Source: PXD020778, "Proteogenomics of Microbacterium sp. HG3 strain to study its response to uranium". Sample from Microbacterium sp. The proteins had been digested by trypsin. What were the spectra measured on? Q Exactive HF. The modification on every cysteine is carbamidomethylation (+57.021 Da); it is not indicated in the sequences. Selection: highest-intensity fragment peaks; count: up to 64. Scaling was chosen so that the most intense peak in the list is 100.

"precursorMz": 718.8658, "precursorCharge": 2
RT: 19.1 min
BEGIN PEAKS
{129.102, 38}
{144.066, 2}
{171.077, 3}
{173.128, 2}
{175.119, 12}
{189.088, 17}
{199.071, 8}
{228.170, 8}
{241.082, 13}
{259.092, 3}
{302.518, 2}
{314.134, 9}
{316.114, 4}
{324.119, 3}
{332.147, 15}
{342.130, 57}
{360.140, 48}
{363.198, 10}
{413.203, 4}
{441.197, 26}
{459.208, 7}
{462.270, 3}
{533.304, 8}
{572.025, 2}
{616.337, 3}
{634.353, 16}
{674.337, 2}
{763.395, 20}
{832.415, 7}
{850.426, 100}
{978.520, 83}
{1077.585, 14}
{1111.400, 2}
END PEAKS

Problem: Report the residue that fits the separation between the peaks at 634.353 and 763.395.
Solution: With a residue mass of 129.043, glutamate (E) matches the gap of 129.042.

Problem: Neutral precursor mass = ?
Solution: By the relation M = (m/z − 1.00728) × 2, M is 1435.717 Da.

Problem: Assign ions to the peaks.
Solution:
175.119 → y1
363.198 → y3
462.270 → y4
533.304 → y5
634.353 → y6
763.395 → y7
850.426 → y8
978.520 → y9
1077.585 → y10
144.066 → b1
259.092 → b2
360.140 → b3
459.208 → b4
674.337 → b6
616.337 → y6-H2O
832.415 → y8-H2O
241.082 → b2-H2O
342.130 → b3-H2O
441.197 → b4-H2O
332.147 → a3
171.077 → internal-ST-H2O
189.088 → internal-ST
228.170 → internal-VK

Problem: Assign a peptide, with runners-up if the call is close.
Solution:
* [+42.0106]-TDTVKSETAVSTR, probability 99%